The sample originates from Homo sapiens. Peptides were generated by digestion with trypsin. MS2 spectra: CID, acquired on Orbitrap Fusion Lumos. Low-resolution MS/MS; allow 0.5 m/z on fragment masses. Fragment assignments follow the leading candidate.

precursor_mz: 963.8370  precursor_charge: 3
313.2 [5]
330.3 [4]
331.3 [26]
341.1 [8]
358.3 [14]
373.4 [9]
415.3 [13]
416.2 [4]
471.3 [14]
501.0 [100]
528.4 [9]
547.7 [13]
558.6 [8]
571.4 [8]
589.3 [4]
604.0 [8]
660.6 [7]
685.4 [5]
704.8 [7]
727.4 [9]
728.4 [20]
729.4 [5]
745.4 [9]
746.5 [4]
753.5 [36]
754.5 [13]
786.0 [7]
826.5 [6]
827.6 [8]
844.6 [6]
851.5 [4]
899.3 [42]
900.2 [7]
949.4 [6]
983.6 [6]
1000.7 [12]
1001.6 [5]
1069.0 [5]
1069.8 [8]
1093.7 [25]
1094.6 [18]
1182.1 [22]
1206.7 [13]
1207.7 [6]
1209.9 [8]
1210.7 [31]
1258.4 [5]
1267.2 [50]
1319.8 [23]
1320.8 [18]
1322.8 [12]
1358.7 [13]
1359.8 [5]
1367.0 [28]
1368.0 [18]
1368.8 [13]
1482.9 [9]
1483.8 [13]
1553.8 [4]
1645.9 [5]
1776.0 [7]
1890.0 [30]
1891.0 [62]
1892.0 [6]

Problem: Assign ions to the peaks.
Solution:
331.3: y2
745.4: y6
373.4: y6++
844.6: y7
1000.7: y9
501.0: y9++
558.6: y10++
786.0: y13++
899.3: y15++
1069.0: y18++
1182.1: y20++
358.3: b1
471.3: b2
528.4: b3
753.5: b5
1093.7: b8
1206.7: b9
604.0: b9++
1319.8: b10
660.6: b10++
1482.9: b11
1645.9: b12
1890.0: b14
727.4: y6-H2O
728.4: y6-NH3
826.5: y7-H2O
827.6: y7-NH3
983.6: y9-NH3
1553.8: y13-NH3
330.3: a1
729.4: y6-NH3 isotope
746.5: y6 isotope
754.5: b5 isotope
1001.6: y9 isotope
1094.6: b8 isotope
1207.7: b9 isotope
1320.8: b10 isotope

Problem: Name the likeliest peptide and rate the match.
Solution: [+229.1629]-QLGPQPQDIIYYEDGVVPTTDRR
Confidence: 99%
Next best: none

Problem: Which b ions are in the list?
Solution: b1, b2, b3, b5, b8, b9, b10, b11, b12 and b14.